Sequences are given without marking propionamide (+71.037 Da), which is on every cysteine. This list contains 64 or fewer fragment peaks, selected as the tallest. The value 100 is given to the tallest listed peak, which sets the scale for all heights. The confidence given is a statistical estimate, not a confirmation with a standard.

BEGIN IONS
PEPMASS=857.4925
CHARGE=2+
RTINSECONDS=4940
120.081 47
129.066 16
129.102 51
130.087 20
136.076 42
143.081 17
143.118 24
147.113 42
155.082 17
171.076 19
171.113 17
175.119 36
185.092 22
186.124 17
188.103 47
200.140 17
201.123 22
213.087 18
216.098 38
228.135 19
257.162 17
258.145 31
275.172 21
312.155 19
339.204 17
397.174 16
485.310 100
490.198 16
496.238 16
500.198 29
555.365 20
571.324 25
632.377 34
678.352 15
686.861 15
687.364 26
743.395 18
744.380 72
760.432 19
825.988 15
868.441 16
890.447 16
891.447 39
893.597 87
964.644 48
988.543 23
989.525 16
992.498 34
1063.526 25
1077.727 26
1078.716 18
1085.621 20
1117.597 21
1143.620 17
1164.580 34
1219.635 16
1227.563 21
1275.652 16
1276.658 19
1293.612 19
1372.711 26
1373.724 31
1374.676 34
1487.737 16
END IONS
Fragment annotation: 175.119 [y1], 555.365 [y5], 893.597 [y8], 964.644 [y9], 1077.727 [y10], 490.198 [b4], 186.124 [a2], 120.081 [F immonium]
Match: NVM(+15.99)EFLAPLKPVAIR
Confidence in the match: 0.90
PTMs: oxidation on M3
Precursor error: +3.3 ppm
Bond coverage: 6 of 14
Species: Homo sapiens

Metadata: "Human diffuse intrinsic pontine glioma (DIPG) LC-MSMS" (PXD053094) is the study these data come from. Sample source (organism): Homo sapiens. Experimental condition: material: anti-Flag immunoprecipitate from whole-cell lysate; extract: Flag affinity pull-down, SDS-PAGE gel bands. The proteins underwent trypsin digestion. Run on Q Exactive HF, fragmented with HCD.